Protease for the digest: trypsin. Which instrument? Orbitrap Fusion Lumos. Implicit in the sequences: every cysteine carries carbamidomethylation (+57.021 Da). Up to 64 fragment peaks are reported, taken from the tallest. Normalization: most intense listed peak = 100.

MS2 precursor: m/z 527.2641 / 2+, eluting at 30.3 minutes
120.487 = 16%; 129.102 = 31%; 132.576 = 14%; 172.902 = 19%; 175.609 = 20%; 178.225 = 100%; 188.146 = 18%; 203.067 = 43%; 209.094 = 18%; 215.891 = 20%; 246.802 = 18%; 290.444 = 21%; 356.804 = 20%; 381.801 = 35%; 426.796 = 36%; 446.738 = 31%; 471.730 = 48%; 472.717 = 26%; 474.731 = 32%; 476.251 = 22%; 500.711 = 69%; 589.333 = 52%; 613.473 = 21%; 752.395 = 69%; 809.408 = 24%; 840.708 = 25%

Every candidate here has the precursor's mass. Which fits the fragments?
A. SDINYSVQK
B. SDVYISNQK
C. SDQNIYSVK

B. Matched b and y fragment ions: 1 for A, 4 for B and 1 for C.

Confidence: 99%
Ions assigned:
* 129.102 = y1-18
* 203.067 = b2
* 476.251 = y4
* 589.333 = y5
* 752.395 = y6